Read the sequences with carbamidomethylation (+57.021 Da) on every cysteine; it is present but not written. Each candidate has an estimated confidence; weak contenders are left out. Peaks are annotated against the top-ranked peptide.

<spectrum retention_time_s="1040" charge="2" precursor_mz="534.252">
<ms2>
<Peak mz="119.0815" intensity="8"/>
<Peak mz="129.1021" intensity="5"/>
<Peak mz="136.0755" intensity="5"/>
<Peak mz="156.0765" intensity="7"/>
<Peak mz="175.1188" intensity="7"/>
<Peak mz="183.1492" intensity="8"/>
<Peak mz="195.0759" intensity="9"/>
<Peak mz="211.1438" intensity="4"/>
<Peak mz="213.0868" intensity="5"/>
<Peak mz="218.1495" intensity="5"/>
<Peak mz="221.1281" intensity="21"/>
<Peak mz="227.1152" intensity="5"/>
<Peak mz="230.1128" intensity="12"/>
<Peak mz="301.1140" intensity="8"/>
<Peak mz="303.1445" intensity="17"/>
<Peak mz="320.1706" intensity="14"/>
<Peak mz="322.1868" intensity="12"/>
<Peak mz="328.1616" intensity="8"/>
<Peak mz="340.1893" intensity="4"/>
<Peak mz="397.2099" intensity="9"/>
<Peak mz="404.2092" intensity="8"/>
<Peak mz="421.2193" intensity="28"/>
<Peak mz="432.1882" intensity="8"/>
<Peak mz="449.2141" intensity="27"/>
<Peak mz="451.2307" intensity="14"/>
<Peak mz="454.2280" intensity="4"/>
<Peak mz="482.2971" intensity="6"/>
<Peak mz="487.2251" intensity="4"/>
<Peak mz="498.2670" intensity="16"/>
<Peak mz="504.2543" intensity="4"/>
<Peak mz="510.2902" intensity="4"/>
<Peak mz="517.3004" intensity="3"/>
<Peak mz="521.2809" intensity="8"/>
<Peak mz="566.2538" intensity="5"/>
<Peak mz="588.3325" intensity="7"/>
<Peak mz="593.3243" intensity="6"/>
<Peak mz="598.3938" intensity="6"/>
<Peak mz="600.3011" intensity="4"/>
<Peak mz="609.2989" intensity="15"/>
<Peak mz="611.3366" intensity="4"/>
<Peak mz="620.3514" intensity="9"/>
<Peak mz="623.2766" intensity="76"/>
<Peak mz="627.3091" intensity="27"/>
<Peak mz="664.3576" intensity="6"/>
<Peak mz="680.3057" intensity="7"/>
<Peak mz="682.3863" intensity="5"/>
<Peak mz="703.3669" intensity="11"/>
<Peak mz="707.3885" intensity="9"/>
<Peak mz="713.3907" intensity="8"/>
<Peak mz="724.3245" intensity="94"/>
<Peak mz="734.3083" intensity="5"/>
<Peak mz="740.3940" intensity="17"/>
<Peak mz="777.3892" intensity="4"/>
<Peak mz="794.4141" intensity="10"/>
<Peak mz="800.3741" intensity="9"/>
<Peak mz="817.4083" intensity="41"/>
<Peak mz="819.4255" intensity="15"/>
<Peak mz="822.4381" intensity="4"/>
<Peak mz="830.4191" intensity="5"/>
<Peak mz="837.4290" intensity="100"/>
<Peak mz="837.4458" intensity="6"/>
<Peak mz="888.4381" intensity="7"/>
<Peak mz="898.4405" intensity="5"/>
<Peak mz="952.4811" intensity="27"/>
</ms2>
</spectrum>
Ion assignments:
ion	m/z
y1 +R	175.12
y2 +F	322.19
y3 +E	451.23
y4 +D	566.25
y5 +G	623.28
y6 +T	724.32
b2-H2O	213.09
Call: ETLTGDEFR 99%
Mods: none | Matched intensity: 25% | Bond coverage: 6 of 8 | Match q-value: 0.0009 | Taxon: Chlamydomonas reinhardtii | Observed mass: 1066.489 Da | Order taken from the database: E1-L3
Probable second peptide in the scan: LGTSSVQFAR, charge 2, m/z 533.29; its peaks: y4 521.28, y5 620.35, y7 794.41, y9 952.48

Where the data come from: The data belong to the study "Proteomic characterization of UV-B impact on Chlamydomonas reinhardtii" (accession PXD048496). The analysed material came from Chlamydomonas reinhardtii. Sample details: material: cells, membrane-enriched pellet; treatment: UV-B; time: 16 h; medium: High Salt Medium. Proteolysis: trypsin. For these measurements the instrument was Q Exactive HF.